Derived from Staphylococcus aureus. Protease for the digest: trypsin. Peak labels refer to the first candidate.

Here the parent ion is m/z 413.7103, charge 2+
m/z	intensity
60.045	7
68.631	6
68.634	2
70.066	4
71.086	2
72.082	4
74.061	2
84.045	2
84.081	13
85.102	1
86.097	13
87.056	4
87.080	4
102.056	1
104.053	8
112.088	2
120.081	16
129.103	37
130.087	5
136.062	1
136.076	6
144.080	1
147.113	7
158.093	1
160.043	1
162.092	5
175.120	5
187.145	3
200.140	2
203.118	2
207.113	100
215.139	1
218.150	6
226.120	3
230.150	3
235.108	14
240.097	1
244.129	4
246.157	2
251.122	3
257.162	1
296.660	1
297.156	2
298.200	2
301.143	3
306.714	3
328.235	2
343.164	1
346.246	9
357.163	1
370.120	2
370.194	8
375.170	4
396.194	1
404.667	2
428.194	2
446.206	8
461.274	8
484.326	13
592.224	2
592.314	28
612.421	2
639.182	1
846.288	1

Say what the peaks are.
- a1, 60.045
- Imm-K-NH3, 84.081
- Imm-M, 104.053
- Imm-F, 120.081
- y1-H2O, 129.103
- y1-NH3, 130.087
- y1, 147.113
- y2-H2O, 200.140
- a2, 207.113
- y2, 218.150
- b2, 235.108
- int. DK, 244.129
- y5(2+), 296.660
- y3-H2O, 328.235
- y3, 346.246
- y6(2+), 370.194
- int. MDK, 375.170
- int. MDKA, 446.206
- y4, 461.274
- y5, 592.314

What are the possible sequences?
SFMDKAK
Match probability: 0.99
Not ruled out: nothing close

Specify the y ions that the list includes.
y1, y2, y3, y4, y5 and y6.

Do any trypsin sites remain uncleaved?
1 skipped, after K5.

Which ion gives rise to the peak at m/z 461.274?
The signal at m/z 461.274 is annotated y4: the last 4 residues (DKAK), charge 1+.